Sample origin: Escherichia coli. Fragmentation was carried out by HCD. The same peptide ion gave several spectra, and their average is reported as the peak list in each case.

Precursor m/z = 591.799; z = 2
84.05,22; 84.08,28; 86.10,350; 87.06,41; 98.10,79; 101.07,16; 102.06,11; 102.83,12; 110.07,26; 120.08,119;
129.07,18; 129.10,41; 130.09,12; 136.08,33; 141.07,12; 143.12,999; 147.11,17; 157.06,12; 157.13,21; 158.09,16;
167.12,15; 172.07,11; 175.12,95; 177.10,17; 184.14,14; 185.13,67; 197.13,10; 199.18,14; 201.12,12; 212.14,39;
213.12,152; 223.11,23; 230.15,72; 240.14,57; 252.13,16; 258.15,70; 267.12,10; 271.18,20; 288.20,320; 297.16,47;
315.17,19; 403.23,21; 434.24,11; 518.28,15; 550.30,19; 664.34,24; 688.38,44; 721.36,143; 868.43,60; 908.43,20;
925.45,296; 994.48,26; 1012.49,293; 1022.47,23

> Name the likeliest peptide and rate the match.
[Carbamidomethyl]-LSGFGNFDLR
ID confidence: 0.99

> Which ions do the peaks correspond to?
m/z 86.10: imm. L/I
m/z 87.06: imm. N
m/z 120.08: imm. F
m/z 143.12: a1
m/z 158.09: y1-NH3
m/z 172.07: internal GN
m/z 175.12: y1
m/z 230.15: a2
m/z 240.14: b2-H2O
m/z 258.15: b2
m/z 271.18: y2-NH3
m/z 288.20: y2
m/z 297.16: b3-H2O
m/z 315.17: b3
m/z 403.23: y3
m/z 550.30: y4
m/z 664.34: y5
m/z 721.36: y6
m/z 868.43: y7
m/z 908.43: y8-NH3
m/z 925.45: y8
m/z 994.48: y9-H2O
m/z 1012.49: y9